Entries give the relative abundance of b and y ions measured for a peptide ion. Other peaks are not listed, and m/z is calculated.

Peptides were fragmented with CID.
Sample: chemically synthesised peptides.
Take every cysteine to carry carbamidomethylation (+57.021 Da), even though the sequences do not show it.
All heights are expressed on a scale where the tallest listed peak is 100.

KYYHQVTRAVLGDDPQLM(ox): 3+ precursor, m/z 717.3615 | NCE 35
228.118 : 1% (b3(2+)),
279.137 : 6% (y2),
292.166 : 1% (b2),
360.677 : 2% (b5(2+)),
407.196 : 2% (y3),
410.211 : 1% (b6(2+)),
455.229 : 2% (b3),
504.249 : 10% (y4),
574.304 : 3% (b9(2+)),
592.288 : 3% (b4),
619.276 : 4% (y5),
623.838 : 4% (b10(2+)),
666.335 : 6% (y12(2+)),
680.380 : 13% (b11(2+)),
708.891 : 41% (b12(2+)),
734.303 : 1% (y6),
766.404 : 10% (b13(2+)),
779.898 : 1% (y14(2+)),
791.324 : 4% (y7),
819.415 : 2% (b6),
823.918 : 41% (b14(2+)),
848.428 : 1% (y15(2+)),
872.444 : 5% (b15(2+)),
904.408 : 3% (y8),
920.462 : 3% (b7),
929.959 : 7% (y16(2+)),
936.474 : 72% (b16(2+)),
993.016 : 100% (b17(2+)),
1003.477 : 2% (y9),
1011.491 : 13% (y17(2+)),
1074.514 : 1% (y10),
1076.564 : 1% (b8),
1147.601 : 1% (b9),
1246.669 : 1% (b10),
1359.753 : 1% (b11),
1646.828 : 1% (b14)

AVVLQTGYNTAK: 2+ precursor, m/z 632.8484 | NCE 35
218.150 : 3% (y2),
270.181 : 39% (b3),
319.198 : 7% (y3),
327.166 : 1% (y6(2+)),
383.265 : 30% (b4),
433.241 : 21% (y4),
441.719 : 9% (y8(2+)),
498.261 : 17% (y9(2+)),
511.324 : 28% (b5),
547.796 : 66% (y10(2+)),
596.304 : 20% (y5),
597.330 : 6% (y11(2+)),
612.372 : 36% (b6),
653.325 : 70% (y6),
669.393 : 6% (b7),
754.373 : 100% (y7),
832.456 : 11% (b8),
882.432 : 91% (y8),
946.499 : 7% (b9),
995.516 : 58% (y9),
1047.547 : 8% (b10),
1094.584 : 21% (y10),
1118.584 : 9% (b11)

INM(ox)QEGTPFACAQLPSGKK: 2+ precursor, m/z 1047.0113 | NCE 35
332.229 : 4% (y3),
375.170 : 3% (b3),
419.261 : 1% (y4),
494.766 : 1% (y9(2+)),
503.228 : 2% (b4),
516.314 : 32% (y5),
530.284 : 2% (y10(2+)),
603.819 : 2% (y11(2+)),
629.398 : 8% (y6),
632.271 : 2% (b5),
652.345 : 1% (y12(2+)),
689.292 : 1% (b6),
702.869 : 1% (y13(2+)),
731.380 : 4% (y14(2+)),
757.457 : 4% (y7),
790.340 : 7% (b7),
795.901 : 9% (y15(2+)),
828.494 : 19% (y8),
859.930 : 9% (y16(2+)),
933.448 : 25% (y17(2+)),
988.524 : 19% (y9),
990.469 : 19% (y18(2+)),
1059.562 : 23% (y10),
1105.498 : 6% (b10),
1206.630 : 7% (y11),
1303.683 : 100% (y12),
1336.566 : 5% (b12),
1404.730 : 3% (y13),
1461.752 : 26% (y14),
1464.625 : 7% (b13),
1577.709 : 17% (b14),
1590.794 : 5% (y15),
1718.853 : 2% (y16),
1946.910 : 4% (b18)

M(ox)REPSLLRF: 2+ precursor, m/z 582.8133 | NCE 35
166.086 : 1% (y1),
265.623 : 1% (b4(2+)),
304.144 : 3% (b2),
318.197 : 1% (y5(2+)),
322.187 : 4% (y2),
365.681 : 1% (b6(2+)),
366.724 : 2% (y6(2+)),
422.223 : 2% (b7(2+)),
431.245 : 1% (y7(2+)),
433.186 : 14% (b3),
435.271 : 3% (y3),
500.274 : 35% (b8(2+)),
509.296 : 100% (y8(2+)),
548.355 : 2% (y4),
617.271 : 1% (b5),
635.388 : 2% (y5),
730.355 : 8% (b6),
732.440 : 40% (y6),
843.439 : 10% (b7),
861.483 : 15% (y7),
999.540 : 1% (b8),
1017.584 : 1% (y8)

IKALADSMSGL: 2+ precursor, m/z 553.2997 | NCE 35
189.123 : 20% (y2),
242.186 : 21% (b2),
249.176 : 1% (b5(2+)),
276.155 : 43% (y3),
313.223 : 14% (b3),
350.205 : 1% (b7(2+)),
407.196 : 15% (y4),
415.726 : 2% (b8(2+)),
426.307 : 48% (b4),
459.242 : 5% (b9(2+)),
487.752 : 16% (b10(2+)),
494.228 : 58% (y5),
496.758 : 7% (y10(2+)),
497.345 : 79% (b5),
609.255 : 54% (y6),
612.372 : 84% (b6),
680.292 : 100% (y7),
699.404 : 20% (b7),
793.376 : 17% (y8),
830.444 : 82% (b8),
864.413 : 58% (y9),
917.476 : 75% (b9),
974.498 : 40% (b10),
992.508 : 10% (y10)

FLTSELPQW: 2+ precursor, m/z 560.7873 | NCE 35
205.097 : 19% (y1),
261.160 : 3% (b2),
333.156 : 3% (y2),
362.207 : 3% (b3),
430.208 : 64% (y3),
449.239 : 6% (b4),
543.293 : 100% (y4),
578.282 : 16% (b5),
672.335 : 2% (y5),
691.366 : 48% (b6),
759.367 : 2% (y6),
788.419 : 3% (b7),
860.415 : 4% (y7),
916.477 : 28% (b8),
973.499 : 1% (y8)

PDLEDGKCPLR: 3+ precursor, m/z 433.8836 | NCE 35
175.119 : 17% (y1),
193.132 : 3% (y3(2+)),
213.087 : 15% (b2),
273.147 : 14% (y4(2+)),
288.203 : 9% (y2),
326.171 : 11% (b3),
337.194 : 7% (y5(2+)),
365.705 : 100% (y6(2+)),
378.182 : 7% (b7(2+)),
385.256 : 90% (y3),
423.219 : 45% (y7(2+)),
455.214 : 14% (b4),
458.197 : 13% (b8(2+)),
487.740 : 29% (y8(2+)),
544.282 : 89% (y9(2+)),
545.286 : 53% (y4),
570.241 : 52% (b5),
601.795 : 37% (y10(2+)),
627.262 : 3% (b6),
673.381 : 4% (y5),
730.403 : 2% (y6),
755.357 : 8% (b7),
915.388 : 1% (b8),
974.472 : 1% (y8)